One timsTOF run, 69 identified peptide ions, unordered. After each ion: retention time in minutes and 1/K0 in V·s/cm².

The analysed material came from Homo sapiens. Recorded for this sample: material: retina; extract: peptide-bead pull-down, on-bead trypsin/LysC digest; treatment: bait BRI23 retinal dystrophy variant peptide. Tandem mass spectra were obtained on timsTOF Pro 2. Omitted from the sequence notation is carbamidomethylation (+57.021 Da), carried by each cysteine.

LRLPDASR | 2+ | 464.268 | 13.5 min | 0.829
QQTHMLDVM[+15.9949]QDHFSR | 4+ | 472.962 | 24.7 min | 0.820
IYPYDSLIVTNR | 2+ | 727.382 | 32.5 min | 1.025
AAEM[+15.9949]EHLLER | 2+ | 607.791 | 19.5 min | 0.941
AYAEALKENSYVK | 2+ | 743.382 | 16.0 min | 1.074
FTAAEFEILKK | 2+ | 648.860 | 30.8 min | 0.999
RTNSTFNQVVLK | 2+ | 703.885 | 17.2 min | 1.016
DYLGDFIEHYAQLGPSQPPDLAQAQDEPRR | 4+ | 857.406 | 41.8 min | 1.056
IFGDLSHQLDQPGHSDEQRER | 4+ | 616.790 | 19.7 min | 0.892
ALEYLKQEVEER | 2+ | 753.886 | 21.4 min | 1.060
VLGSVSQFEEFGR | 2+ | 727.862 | 32.2 min | 1.013
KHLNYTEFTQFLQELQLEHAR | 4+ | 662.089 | 40.5 min | 0.899
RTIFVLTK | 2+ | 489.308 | 21.1 min | 0.848
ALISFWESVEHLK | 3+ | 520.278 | 41.2 min | 0.849
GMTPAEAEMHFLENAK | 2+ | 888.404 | 33.6 min | 1.171
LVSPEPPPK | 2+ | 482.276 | 11.5 min | 0.789
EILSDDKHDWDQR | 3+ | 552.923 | 14.3 min | 0.820
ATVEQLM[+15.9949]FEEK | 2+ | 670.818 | 31.8 min | 0.971
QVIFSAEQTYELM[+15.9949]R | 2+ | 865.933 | 35.6 min | 1.098
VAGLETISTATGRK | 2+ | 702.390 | 17.9 min | 1.026
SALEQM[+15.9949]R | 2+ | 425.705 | 10.7 min | 0.759
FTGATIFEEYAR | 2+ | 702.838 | 35.3 min | 1.022
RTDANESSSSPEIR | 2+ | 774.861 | 12.2 min | 1.029
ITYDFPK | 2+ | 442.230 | 20.3 min | 0.784
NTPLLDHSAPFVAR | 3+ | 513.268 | 26.6 min | 0.854
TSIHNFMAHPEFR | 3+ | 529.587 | 22.0 min | 0.874
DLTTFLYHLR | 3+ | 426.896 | 41.2 min | 0.772
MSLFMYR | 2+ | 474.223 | 32.2 min | 0.825
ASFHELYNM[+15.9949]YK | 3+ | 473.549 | 26.2 min | 0.768
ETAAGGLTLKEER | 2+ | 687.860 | 13.0 min | 1.036
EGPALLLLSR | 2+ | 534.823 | 35.8 min | 0.868
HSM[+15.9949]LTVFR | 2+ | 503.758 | 15.4 min | 0.861
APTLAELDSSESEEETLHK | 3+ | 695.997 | 24.6 min | 0.961
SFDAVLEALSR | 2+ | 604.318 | 40.9 min | 0.901
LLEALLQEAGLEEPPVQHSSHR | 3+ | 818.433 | 37.5 min | 0.983
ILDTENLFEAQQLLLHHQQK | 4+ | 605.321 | 38.1 min | 0.853
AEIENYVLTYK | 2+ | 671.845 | 30.2 min | 0.983
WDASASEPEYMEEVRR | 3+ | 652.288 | 23.9 min | 0.893
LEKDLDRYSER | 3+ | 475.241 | 10.2 min | 0.765
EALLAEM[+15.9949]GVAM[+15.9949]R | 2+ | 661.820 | 36.1 min | 0.958
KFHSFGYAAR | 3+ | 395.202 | 11.5 min | 0.753
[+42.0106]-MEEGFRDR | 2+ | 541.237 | 16.3 min | 0.881
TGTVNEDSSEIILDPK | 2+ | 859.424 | 24.4 min | 1.122
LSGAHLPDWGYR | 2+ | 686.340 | 26.3 min | 0.987
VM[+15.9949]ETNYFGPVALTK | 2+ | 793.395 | 33.2 min | 1.059
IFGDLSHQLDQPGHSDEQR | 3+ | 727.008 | 21.9 min | 0.947
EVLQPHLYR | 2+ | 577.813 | 16.8 min | 0.918
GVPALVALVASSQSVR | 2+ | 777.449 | 42.2 min | 1.142
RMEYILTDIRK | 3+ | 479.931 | 22.3 min | 0.779
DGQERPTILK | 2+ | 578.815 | 12.2 min | 0.901
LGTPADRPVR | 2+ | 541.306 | 8.2 min | 0.845
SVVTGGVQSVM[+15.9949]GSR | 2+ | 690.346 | 13.8 min | 0.968
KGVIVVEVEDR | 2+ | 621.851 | 17.9 min | 0.936
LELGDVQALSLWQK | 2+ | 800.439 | 40.8 min | 1.078
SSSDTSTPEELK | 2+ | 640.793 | 9.8 min | 0.931
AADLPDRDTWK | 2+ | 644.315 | 15.4 min | 0.941
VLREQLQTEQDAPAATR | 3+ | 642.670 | 13.2 min | 0.866
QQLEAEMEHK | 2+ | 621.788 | 10.2 min | 0.930
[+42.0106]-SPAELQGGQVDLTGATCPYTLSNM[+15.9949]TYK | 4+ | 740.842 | 32.1 min | 0.979
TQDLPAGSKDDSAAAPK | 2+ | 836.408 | 8.7 min | 1.075
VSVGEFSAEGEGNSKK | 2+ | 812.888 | 14.9 min | 1.127
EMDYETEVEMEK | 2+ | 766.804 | 21.6 min | 1.025
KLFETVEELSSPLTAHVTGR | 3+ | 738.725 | 35.1 min | 1.027
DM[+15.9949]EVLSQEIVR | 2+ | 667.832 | 31.2 min | 0.972
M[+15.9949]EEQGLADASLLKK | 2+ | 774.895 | 22.7 min | 1.097
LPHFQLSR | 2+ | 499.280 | 22.1 min | 0.853
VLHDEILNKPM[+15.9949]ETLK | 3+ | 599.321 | 23.0 min | 0.921
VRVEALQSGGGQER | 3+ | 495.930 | 10.8 min | 0.819
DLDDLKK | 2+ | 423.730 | 9.4 min | 0.764